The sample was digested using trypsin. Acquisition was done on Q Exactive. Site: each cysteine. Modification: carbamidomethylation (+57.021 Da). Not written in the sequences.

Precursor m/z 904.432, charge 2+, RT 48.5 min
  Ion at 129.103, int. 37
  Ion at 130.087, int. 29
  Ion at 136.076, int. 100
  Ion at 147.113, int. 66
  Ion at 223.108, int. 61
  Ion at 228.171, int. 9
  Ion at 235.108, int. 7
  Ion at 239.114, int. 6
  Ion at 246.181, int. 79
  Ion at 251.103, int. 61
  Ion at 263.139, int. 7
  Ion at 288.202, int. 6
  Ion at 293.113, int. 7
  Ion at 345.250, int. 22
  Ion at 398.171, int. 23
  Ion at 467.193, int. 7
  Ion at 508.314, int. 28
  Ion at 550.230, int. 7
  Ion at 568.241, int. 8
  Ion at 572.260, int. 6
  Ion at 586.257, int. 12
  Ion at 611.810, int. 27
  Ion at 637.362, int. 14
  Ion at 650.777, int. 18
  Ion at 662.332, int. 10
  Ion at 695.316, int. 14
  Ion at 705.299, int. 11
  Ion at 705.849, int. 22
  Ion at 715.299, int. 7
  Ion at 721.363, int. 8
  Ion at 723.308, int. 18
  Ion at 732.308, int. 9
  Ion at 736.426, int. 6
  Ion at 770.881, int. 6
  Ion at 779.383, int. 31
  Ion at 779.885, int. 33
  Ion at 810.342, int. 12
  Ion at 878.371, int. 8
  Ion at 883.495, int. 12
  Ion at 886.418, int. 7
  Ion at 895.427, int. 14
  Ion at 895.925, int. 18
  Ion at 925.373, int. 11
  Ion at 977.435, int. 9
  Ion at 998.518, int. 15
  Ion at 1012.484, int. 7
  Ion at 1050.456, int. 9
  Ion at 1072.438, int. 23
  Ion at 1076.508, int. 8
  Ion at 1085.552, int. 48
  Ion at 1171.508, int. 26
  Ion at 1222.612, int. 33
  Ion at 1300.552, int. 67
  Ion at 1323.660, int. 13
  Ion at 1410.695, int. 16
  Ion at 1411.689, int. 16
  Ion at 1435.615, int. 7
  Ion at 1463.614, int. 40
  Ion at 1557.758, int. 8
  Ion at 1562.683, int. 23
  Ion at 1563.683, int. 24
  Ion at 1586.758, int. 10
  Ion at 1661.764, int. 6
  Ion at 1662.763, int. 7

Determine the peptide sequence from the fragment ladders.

Precursor (2+) at m/z 904.432: neutral mass 1806.849 Da.

y series, C-terminal residue first, counted from water plus a proton (19.018):
y1 147.113: +128.095 = K
y2 246.181: +99.068 = V
y3 345.250: +99.069 = V
y4 508.314: +163.064 = Y
y5 637.362: +129.048 = E
y6 736.426: +99.064 = V
y7 883.495: +147.069 = F
y8 998.518: +115.023 = D
y9 1085.552: +87.034 = S
y10 1222.612: +137.060 = H
y11 1323.660: +101.048 = T
y12 1410.695: +87.035 = S
y13 1557.758: +147.063 = F
MH+ exceeds the last y ion by 250.10, corresponding to possibly S + Y (order not shown)

Series: b; read from: N-terminus; start: a proton (1.007):
b2 251.103: +250.096 = possibly S + Y (order not shown)
b3 398.171: +147.068 = F
b5 586.257: +188.086 = possibly S + T (order not shown)
b6 723.308: +137.051 = H
b7 810.342: +87.034 = S
b8 925.373: +115.031 = D
b9 1072.438: +147.065 = F
b10 1171.508: +99.070 = V
b11 1300.552: +129.044 = E
b12 1463.614: +163.062 = Y
b13 1562.683: +99.069 = V
b14 1661.764: +99.081 = V
Step from the final b ion to the whole peptide (MH+ - H2O): 128.08 = K

Sequence with mass gaps: [250.096 Da]FSTHSDFVEYVVK.

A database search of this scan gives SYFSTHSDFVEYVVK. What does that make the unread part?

Gap 250.096 -> SY (250.095)
Total: 1806.846 Da calculated, 1806.849 Da from the precursor.

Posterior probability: 0.99
Fragment ions: immonium Y = 136.076, y2 = 246.181, b11 = 1300.552, y1 = 147.113, a2 = 223.108, b2 = 251.103, y9 = 1085.552, b12 = 1463.614, y1-H2O = 129.103, y10 = 1222.612, y13++ M+1 = 779.885, y13++ = 779.383, y1-NH3 = 130.087, y4 = 508.314, y10++ = 611.810, b10 = 1171.508, b13 M+1 = 1563.683, b9 = 1072.438, b13 = 1562.683, b3 = 398.171, y12++ = 705.849, y3 = 345.250, b11++ = 650.777, precursor-NH3++ = 895.925, b6 = 723.308, y12 M+1 = 1411.689, y12 = 1410.695, y8 = 998.518, y5 = 637.362, a6 = 695.316, precursor-H2O++ = 895.427, y11 = 1323.660, y7 = 883.495, b5 = 586.257, b7 = 810.342, b6-H2O = 705.299, b8 = 925.373, y11++ = 662.332, y2-H2O = 228.171, b12++ = 732.308, y13 = 1557.758, b5-H2O = 568.241, b14 M+1 = 1662.763, a12 = 1435.615, b4-H2O = 467.193, int(FS) = 235.108, int(EY) = 293.113, int(YV) = 263.139, b14 = 1661.764, int(TH) = 239.114, y6 = 736.426